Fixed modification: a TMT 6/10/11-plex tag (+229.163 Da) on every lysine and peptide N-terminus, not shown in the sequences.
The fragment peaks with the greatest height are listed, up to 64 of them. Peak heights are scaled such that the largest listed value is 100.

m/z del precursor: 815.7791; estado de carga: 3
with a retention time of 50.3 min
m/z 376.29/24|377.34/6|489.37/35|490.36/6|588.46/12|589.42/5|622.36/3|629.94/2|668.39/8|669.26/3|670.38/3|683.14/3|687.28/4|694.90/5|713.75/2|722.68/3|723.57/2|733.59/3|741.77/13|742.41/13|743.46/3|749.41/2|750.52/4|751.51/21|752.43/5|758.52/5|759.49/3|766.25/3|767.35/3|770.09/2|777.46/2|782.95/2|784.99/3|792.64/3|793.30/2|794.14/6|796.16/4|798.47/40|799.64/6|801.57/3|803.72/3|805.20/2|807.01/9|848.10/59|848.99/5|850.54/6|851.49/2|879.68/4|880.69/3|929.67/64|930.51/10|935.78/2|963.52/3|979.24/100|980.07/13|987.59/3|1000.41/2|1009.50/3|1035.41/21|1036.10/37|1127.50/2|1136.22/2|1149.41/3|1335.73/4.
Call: FGDNIEDEWFIVYVIK
Certainty: 99%
Modified residues: only the fixed ones
Chemical formula: C112[13C]8H175N21[15N]2O31
Calculated monoisotopic mass: 2444.3033 Da
Precursor mass error: +5.0 ppm
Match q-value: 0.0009
From protein: Protein ecdysoneless homolog (ECD, O95905)
Fragment ions: 376.29 is y1 | 489.37 is y2 | 490.36 is y2 M+1 | 588.46 is y3 | 589.42 is y3 M+1 | 668.39 is b9++ | 741.77 is b10++ | 751.51 is y4 | 752.43 is y4 M+1 | 798.47 is b11++ | 848.10 is b12++ | 850.54 is y5 | 851.49 is y5 M+1 | 929.67 is b13++ | 979.24 is b14++ | 1035.41 is y15++ or b15++ | 1335.73 is b9

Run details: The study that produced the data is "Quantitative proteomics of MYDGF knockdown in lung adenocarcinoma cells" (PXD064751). The sample was obtained from Homo sapiens. Proteolysis was carried out with trypsin. Which instrument and fragmentation? Orbitrap Fusion Lumos and CID. Low-resolution MS/MS; allow 0.5 m/z on fragment masses.